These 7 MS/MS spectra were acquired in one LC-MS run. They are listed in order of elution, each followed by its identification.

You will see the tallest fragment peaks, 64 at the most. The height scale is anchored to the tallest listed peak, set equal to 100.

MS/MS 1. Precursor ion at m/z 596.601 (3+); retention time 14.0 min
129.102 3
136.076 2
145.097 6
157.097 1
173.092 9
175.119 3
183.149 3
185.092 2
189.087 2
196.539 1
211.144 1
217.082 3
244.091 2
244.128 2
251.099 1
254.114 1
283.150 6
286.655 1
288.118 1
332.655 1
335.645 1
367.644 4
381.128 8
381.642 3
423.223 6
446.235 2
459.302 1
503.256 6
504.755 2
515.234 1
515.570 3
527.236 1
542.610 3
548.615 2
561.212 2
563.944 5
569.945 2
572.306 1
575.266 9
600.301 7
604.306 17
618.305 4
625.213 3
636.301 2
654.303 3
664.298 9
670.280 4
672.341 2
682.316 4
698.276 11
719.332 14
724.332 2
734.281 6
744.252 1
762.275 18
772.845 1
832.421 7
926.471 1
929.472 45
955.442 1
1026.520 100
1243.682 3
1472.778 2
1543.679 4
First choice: GRS(+79.97)PM(+15.99)HPPIDTGPSSR
Confidence: 95%
Matched intensity: 76% | Protein: Calpain catalytic domain-containing protein (SMACR_03222, A0A8S9A740)
What each peak is:
129.102 3 ?
136.076 2 ?
145.097 6 ?
157.097 1 int(PS-CO)
173.092 9 ?
175.119 3 y1
183.149 3 int(PI-CO)
185.092 2 int(PS)
189.087 2 int(DT-CO)
196.539 1 ?
211.144 1 int(PI)
217.082 3 int(DT)
244.091 2 ?
244.128 2 ?
251.099 1 ?
254.114 1 ?
283.150 6 b3-H3PO4
286.655 1 ?
288.118 1 ?
332.655 1 b6-H3PO4(2+)
335.645 1 ?
367.644 4 ?
381.128 8 b3
381.642 3 b6(2+)
423.223 6 int(PPID)
446.235 2 y4
459.302 1 ?
503.256 6 y5
504.755 2 y10-H2O(2+)
515.234 1 ?
515.570 3 ?
527.236 1 b5-H3PO4
542.610 3 ?
548.615 2 ?
561.212 2 ?
563.944 5 precursor-H3PO4(3+)
569.945 2 ?
572.306 1 ?
575.266 9 precursor-CH4SO(3+)
600.301 7 ?
604.306 17 y6
618.305 4 ?
625.213 3 b5
636.301 2 ?
654.303 3 ?
664.298 9 b6-H3PO4
670.280 4 ?
672.341 2 ?
682.316 4 ?
698.276 11 b6-CH4SO
719.332 14 y7
724.332 2 ?
734.281 6 a6
744.252 1 ?
762.275 18 b6
772.845 1 ?
832.421 7 y8
926.471 1 ?
929.472 45 y9
955.442 1 ?
1026.520 100 y10
1243.682 3 ?
1472.778 2 ?
1543.679 4 ?

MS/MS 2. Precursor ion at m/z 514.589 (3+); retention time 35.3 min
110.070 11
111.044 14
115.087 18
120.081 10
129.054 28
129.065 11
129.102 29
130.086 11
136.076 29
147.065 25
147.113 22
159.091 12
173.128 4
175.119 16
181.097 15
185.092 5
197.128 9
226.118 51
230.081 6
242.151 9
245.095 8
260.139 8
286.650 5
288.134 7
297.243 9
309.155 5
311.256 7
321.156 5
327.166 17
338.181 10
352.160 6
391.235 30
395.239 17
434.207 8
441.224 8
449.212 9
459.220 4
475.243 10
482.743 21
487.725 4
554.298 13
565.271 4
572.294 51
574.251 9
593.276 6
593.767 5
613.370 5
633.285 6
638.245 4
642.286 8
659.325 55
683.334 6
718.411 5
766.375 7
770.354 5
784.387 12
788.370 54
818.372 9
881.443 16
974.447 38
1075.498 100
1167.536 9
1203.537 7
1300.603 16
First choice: GALPQTWESPHYR
Confidence: 99%
Matched intensity: 58% | Protein: inorganic diphosphatase (SMACR_08112, A0A8S8ZD25) | Cleavage: one end was not made by the enzyme
What each peak is:
110.070 11 imm(H)
111.044 14 ?
115.087 18 ?
120.081 10 ?
129.054 28 ?
129.065 11 b2
129.102 29 ?
130.086 11 ?
136.076 29 imm(Y)
147.065 25 ?
147.113 22 ?
159.091 12 imm(W)
173.128 4 ?
175.119 16 y1
181.097 15 ?
185.092 5 int(SP)
197.128 9 ?
226.118 51 int(PQ)
230.081 6 ?
242.151 9 b3
245.095 8 ?
260.139 8 int(TW-CO)
286.650 5 y4(2+)
288.134 7 int(TW)
297.243 9 ?
309.155 5 int(PQT-H2O)
311.256 7 ?
321.156 5 y2-NH3
327.166 17 int(PQT)
338.181 10 y2
352.160 6 ?
391.235 30 ?
395.239 17 ?
434.207 8 y10(3+)
441.224 8 ?
449.212 9 ?
459.220 4 ?
475.243 10 y3
482.743 21 ?
487.725 4 y7(2+)
554.298 13 ?
565.271 4 ?
572.294 51 y4
574.251 9 ?
593.276 6 y9-H2O(2+)
593.767 5 y9-NH3(2+)
613.370 5 ?
633.285 6 ?
638.245 4 ?
642.286 8 y10-NH3(2+)
659.325 55 y5
683.334 6 ?
718.411 5 ?
766.375 7 ?
770.354 5 y6-H2O
784.387 12 ?
788.370 54 y6
818.372 9 ?
881.443 16 ?
974.447 38 y7
1075.498 100 y8
1167.536 9 ?
1203.537 7 y9
1300.603 16 y10

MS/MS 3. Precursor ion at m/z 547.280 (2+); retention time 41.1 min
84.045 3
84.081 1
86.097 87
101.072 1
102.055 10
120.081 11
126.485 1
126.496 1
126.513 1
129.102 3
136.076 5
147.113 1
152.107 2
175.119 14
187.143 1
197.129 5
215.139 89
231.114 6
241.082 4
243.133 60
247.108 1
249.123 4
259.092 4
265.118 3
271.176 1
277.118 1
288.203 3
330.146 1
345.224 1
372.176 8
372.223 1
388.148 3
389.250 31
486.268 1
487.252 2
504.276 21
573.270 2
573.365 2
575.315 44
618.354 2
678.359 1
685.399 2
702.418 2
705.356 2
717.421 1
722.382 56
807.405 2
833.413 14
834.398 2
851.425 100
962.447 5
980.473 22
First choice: LEEFADTLR
Confidence: 99%
Matched intensity: 92% | Protein: Small ribosomal subunit protein uS5 (SMACR_07419, A0A8S8ZMB3) | Cleavage: one end was not made by the enzyme
What each peak is:
84.045 3 imm(E-H2O)
84.081 1 ?
86.097 87 imm(L/I)
101.072 1 ?
102.055 10 imm(E)
120.081 11 imm(F)
126.485 1 ?
126.496 1 ?
126.513 1 ?
129.102 3 ?
136.076 5 ?
147.113 1 ?
152.107 2 ?
175.119 14 y1
187.143 1 ?
197.129 5 ?
215.139 89 a2
231.114 6 ?
241.082 4 int(EE-H2O)
243.133 60 b2
247.108 1 ?
249.123 4 int(EF-CO)
259.092 4 int(EE)
265.118 3 ?
271.176 1 y2-NH3
277.118 1 int(EF)
288.203 3 y2
330.146 1 ?
345.224 1 ?
372.176 8 b3
372.223 1 y3-NH3
388.148 3 ?
389.250 31 y3
486.268 1 y4-H2O
487.252 2 y4-NH3
504.276 21 y4
573.270 2 ?
573.365 2 ?
575.315 44 y5
618.354 2 ?
678.359 1 ?
685.399 2 ?
702.418 2 ?
705.356 2 y6-NH3
717.421 1 ?
722.382 56 y6
807.405 2 ?
833.413 14 y7-H2O
834.398 2 y7-NH3
851.425 100 y7
962.447 5 y8-H2O
980.473 22 y8

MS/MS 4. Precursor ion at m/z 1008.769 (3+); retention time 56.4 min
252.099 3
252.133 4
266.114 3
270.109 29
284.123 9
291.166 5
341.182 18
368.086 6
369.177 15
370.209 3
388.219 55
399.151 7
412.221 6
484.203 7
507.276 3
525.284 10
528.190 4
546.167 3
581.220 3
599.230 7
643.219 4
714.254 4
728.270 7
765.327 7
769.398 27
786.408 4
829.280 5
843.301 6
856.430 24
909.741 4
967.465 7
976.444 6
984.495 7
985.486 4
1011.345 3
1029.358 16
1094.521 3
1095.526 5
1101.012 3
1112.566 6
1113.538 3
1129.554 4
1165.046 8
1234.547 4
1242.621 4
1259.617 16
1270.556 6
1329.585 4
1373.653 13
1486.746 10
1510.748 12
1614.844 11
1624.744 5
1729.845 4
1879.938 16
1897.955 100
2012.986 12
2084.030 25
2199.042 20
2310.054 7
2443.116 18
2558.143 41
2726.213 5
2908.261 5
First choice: AES(+79.97)VDDEDADPADKLNFQQSPFHPSGK
Confidence: 98%
Matched intensity: 79% | Protein: BAH domain-containing protein (SMACR_08051, A0A8S8ZLG4)
What each peak is:
252.099 3 ?
252.133 4 ?
266.114 3 ?
270.109 29 b3-H3PO4
284.123 9 int(ADP)
291.166 5 y3
341.182 18 ?
368.086 6 b3
369.177 15 b4-H3PO4
370.209 3 y4-H2O
388.219 55 y4
399.151 7 int(DADP)
412.221 6 int(PADK)
484.203 7 b5-H3PO4
507.276 3 ?
525.284 10 y5
528.190 4 ?
546.167 3 ?
581.220 3 ?
599.230 7 b6-H3PO4
643.219 4 ?
714.254 4 ?
728.270 7 b7-H3PO4
765.327 7 ?
769.398 27 y7
786.408 4 ?
829.280 5 ?
843.301 6 b8-H3PO4
856.430 24 y8
909.741 4 ?
967.465 7 y9-NH3
976.444 6 ?
984.495 7 y9
985.486 4 ?
1011.345 3 ?
1029.358 16 b10-H3PO4
1094.521 3 ?
1095.526 5 y10-NH3
1101.012 3 ?
1112.566 6 ?
1113.538 3 ?
1129.554 4 ?
1165.046 8 ?
1234.547 4 ?
1242.621 4 ?
1259.617 16 y11
1270.556 6 y23-H2O(2+)
1329.585 4 ?
1373.653 13 y12
1486.746 10 y13
1510.748 12 ?
1614.844 11 y14
1624.744 5 ?
1729.845 4 ?
1879.938 16 y17-H2O
1897.955 100 y17
2012.986 12 y18
2084.030 25 y19
2199.042 20 y20
2310.054 7 y21-H2O
2443.116 18 y22
2558.143 41 y23
2726.213 5 y25-H3PO4
2908.261 5 ?

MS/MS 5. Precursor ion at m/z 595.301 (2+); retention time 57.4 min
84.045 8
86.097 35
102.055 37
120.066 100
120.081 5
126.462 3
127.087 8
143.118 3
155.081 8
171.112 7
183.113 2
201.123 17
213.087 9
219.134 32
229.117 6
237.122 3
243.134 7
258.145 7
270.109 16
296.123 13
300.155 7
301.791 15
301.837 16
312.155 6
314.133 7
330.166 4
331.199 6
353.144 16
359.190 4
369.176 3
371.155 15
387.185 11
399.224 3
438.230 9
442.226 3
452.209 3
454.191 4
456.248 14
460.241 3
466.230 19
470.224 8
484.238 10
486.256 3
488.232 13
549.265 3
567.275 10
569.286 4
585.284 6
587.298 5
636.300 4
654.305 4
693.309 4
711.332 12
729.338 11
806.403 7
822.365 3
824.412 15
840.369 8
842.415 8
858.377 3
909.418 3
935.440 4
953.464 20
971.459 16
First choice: GPDTITSGLEVT
Confidence: 99%
Matched intensity: 76% | Protein: Catalase-peroxidase (katG, A0A8S8ZXI8) | Cleavage: one end was not made by the enzyme
What each peak is:
84.045 8 imm(E-H2O)
86.097 35 imm(L/I)
102.055 37 y1-H2O
120.066 100 y1
120.081 5 ?
126.462 3 ?
127.087 8 a2
143.118 3 int(GL-CO)
155.081 8 b2
171.112 7 int(GL)
183.113 2 ?
201.123 17 y2-H2O
213.087 9 int(PD)
219.134 32 y2
229.117 6 int(EV)
237.122 3 ?
243.134 7 int(LE)
258.145 7 int(SGL)
270.109 16 b3
296.123 13 int(PDT-H2O)
300.155 7 int(GLE)
301.791 15 ?
301.837 16 ?
312.155 6 ?
314.133 7 int(PDT)
330.166 4 y3-H2O
331.199 6 ?
353.144 16 b4-H2O
359.190 4 int(ITSG)
369.176 3 ?
371.155 15 b4
387.185 11 int(SGLE)
399.224 3 int(GLEV)
438.230 9 ?
442.226 3 ?
452.209 3 ?
454.191 4 ?
456.248 14 ?
460.241 3 ?
466.230 19 b5-H2O
470.224 8 ?
484.238 10 b5
486.256 3 ?
488.232 13 ?
549.265 3 ?
567.275 10 b6-H2O
569.286 4 ?
585.284 6 b6
587.298 5 y6-H2O
636.300 4 ?
654.305 4 b7-H2O
693.309 4 ?
711.332 12 b8-H2O
729.338 11 b8
806.403 7 ?
822.365 3 ?
824.412 15 b9-H2O
840.369 8 ?
842.415 8 b9
858.377 3 ?
909.418 3 ?
935.440 4 ?
953.464 20 b10-H2O
971.459 16 b10

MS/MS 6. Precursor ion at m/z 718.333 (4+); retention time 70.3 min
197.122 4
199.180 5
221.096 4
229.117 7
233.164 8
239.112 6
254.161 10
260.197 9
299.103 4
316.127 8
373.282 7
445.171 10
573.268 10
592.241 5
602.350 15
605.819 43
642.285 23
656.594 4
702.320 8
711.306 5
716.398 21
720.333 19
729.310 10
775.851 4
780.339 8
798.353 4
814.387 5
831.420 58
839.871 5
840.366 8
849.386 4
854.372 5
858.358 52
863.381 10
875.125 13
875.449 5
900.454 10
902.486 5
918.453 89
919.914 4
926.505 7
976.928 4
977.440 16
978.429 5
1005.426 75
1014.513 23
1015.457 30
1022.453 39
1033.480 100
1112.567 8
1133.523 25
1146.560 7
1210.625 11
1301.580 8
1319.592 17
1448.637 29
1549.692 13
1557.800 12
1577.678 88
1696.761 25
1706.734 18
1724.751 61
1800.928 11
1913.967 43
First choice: RPESGDSEFKWEEFIDSN(+0.98)NNDLLK
Confidence: 95%
Alternatives: RPESGDSEFKWEEFIDSNN(+0.98)NDLLK 5%
Matched intensity: 71% | Protein: methionine--tRNA ligase (SMACR_05195, A0A8S8ZUZ7)
What each peak is, taking the likeliest candidate:
197.122 4 ?
199.180 5 ?
221.096 4 ?
229.117 7 int(ID)
233.164 8 ?
239.112 6 ?
254.161 10 b2
260.197 9 y2
299.103 4 ?
316.127 8 int(WE)
373.282 7 y3
445.171 10 int(WEE)
573.268 10 int(KWEE)
592.241 5 int(WEEF)
602.350 15 y5
605.819 43 ?
642.285 23 b6
656.594 4 ?
702.320 8 ?
711.306 5 b7-H2O
716.398 21 y6
720.333 19 ?
729.310 10 b7
775.851 4 ?
780.339 8 b13-H2O(2+)
798.353 4 ?
814.387 5 y7-NH3
831.420 58 y7
839.871 5 ?
840.366 8 ?
849.386 4 ?
854.372 5 b14-NH3(2+)
858.358 52 b8
863.381 10 ?
875.125 13 ?
875.449 5 ?
900.454 10 ?
902.486 5 ?
918.453 89 y8
919.914 4 ?
926.505 7 ?
976.928 4 b16(2+)
977.440 16 ?
978.429 5 ?
1005.426 75 b9
1014.513 23 ?
1015.457 30 y9-H2O
1022.453 39 ?
1033.480 100 y9
1112.567 8 ?
1133.523 25 b10
1146.560 7 y10
1210.625 11 ?
1301.580 8 b11-H2O
1319.592 17 b11
1448.637 29 b12
1549.692 13 a13
1557.800 12 ?
1577.678 88 b13
1696.761 25 a14
1706.734 18 b14-H2O
1724.751 61 b14
1800.928 11 ?
1913.967 43 ?

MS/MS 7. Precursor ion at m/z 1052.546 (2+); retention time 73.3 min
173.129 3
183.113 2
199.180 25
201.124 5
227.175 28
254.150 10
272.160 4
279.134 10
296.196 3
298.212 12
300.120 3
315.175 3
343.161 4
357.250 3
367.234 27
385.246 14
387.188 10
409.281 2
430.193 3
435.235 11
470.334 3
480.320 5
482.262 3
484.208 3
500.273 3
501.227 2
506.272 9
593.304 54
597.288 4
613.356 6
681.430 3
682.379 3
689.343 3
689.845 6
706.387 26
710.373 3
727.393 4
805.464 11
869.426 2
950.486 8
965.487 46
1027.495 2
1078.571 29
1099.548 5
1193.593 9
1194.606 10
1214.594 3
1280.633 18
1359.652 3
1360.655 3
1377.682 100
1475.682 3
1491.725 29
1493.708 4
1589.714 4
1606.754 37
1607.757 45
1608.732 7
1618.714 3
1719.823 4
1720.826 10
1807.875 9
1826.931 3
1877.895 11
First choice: IIASIDNPSDIC(+57.02)VISARPY
Confidence: 99%
Matched intensity: 85% | Protein: Small ribosomal subunit protein uS2 (RPS0, A0A8S8ZKC6) | Cleavage: one end was not made by the enzyme
What each peak is:
173.129 3 int(SI-CO)
183.113 2 int(SI-H2O)
199.180 25 a2
201.124 5 int(SI)
227.175 28 b2
254.150 10 int(IAS-H2O)
272.160 4 int(IAS)
279.134 10 y2
296.196 3 ?
298.212 12 b3
300.120 3 int(PSD)
315.175 3 int(SAR)
343.161 4 int(IDN)
357.250 3 a4
367.234 27 b4-H2O
385.246 14 b4
387.188 10 int(ASID)
409.281 2 ?
430.193 3 int(SIDN)
435.235 11 y3
470.334 3 ?
480.320 5 b5-H2O
482.262 3 ?
484.208 3 ?
500.273 3 ?
501.227 2 ?
506.272 9 y4
593.304 54 y5
597.288 4 ?
613.356 6 b6
681.430 3 ?
682.379 3 ?
689.343 3 y12(2+)
689.845 6 ?
706.387 26 y6
710.373 3 b7-NH3
727.393 4 b7
805.464 11 ?
869.426 2 ?
950.486 8 ?
965.487 46 y8
1027.495 2 ?
1078.571 29 y9
1099.548 5 ?
1193.593 9 y10
1194.606 10 y10 iso1
1214.594 3 ?
1280.633 18 y11
1359.652 3 ?
1360.655 3 y12-NH3
1377.682 100 y12
1475.682 3 ?
1491.725 29 y13
1493.708 4 ?
1589.714 4 y14-NH3
1606.754 37 y14
1607.757 45 y14 iso1
1608.732 7 ?
1618.714 3 ?
1719.823 4 y15
1720.826 10 ?
1807.875 9 ?
1826.931 3 ?
1877.895 11 y17

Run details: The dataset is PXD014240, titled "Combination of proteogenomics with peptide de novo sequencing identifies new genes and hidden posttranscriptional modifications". Source organism: Sordaria macrospora. The sample: strain: R19027 (wild type); genotype: wild type; genome: PRJNA391581; material: mycelium; time: 7 days; medium: BMM liquid medium; method: trypsin digestion, pH 8. Digestion protease: trypsin.